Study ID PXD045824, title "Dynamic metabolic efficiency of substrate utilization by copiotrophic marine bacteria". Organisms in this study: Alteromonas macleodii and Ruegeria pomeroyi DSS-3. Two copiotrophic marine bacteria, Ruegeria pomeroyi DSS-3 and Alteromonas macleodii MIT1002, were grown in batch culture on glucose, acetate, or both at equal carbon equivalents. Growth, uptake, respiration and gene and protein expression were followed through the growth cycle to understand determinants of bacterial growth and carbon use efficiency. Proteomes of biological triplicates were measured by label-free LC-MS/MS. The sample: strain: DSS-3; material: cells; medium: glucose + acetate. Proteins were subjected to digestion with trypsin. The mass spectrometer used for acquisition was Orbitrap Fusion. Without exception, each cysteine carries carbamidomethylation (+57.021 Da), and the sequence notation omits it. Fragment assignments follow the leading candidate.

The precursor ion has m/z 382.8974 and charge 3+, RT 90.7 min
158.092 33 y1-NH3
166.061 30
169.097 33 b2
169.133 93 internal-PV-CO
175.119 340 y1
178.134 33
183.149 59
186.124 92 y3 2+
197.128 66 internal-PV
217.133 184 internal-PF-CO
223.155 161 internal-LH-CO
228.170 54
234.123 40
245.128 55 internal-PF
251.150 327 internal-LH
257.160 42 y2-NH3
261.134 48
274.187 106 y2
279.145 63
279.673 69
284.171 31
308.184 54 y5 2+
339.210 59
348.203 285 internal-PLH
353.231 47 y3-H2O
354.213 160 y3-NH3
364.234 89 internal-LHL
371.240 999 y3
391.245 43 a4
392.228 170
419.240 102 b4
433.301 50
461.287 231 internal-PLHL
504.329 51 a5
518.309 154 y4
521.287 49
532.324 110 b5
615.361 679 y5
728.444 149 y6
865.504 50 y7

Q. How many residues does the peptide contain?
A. Its length is 10 residues.

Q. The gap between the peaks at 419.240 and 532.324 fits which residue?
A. The residue matching the gap of 113.084 is leucine or isoleucine (L/I), residue mass 113.084.

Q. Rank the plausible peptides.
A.
#1 APLHLPFPVR (99%)

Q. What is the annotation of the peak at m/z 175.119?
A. For m/z 175.119, the assignment is y1: the last residue (R), charge 1+.